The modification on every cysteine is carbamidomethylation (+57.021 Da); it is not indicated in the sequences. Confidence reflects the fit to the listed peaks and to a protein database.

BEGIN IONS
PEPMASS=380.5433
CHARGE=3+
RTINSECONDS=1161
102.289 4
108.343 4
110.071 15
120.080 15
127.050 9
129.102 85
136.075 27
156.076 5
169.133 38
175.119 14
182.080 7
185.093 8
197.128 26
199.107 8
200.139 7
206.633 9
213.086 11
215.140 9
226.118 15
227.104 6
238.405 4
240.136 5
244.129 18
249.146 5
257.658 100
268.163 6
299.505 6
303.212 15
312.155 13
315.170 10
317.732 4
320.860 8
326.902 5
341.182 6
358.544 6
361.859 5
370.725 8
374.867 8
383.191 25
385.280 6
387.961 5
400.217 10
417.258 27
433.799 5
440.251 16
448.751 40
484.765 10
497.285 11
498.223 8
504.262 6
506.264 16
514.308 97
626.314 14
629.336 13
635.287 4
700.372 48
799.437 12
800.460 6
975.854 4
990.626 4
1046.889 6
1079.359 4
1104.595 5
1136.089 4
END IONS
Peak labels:
169.133 int. PV-CO
175.119 y_1
185.093 int. DP-CO
197.128 int. PV
213.086 int. DP
226.118 b_2-H2O
227.104 b_2-NH3
244.129 b_2
249.146 y_4-NH3++
257.658 y_4++
268.163 int. PVA
299.505 y_8+++
303.212 y_2
312.155 int. DPV
315.170 y_5++
341.182 b_3
374.867 prec-NH3+++
383.191 int. DPVA
417.258 y_3
440.251 b_4
448.751 y_8++
497.285 y_4-NH3
506.264 y_9++
514.308 y_4
626.314 b_6
629.336 y_5
700.372 y_6
799.437 y_7
Peptide matches:
1. KDPVADPNKR 0.99
Formula: C48H82N16O16 | Error: -1.2 ppm | Share of listed intensity explained: 65% | Bond coverage: 9 of 9 | Protein match: Nicotinamide phosphoribosyltransferase (NAMPT, P43490) | Taxon: Homo sapiens | Order taken from the database: none

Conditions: Sample organism: Homo sapiens. Method used for fragmentation: HCD.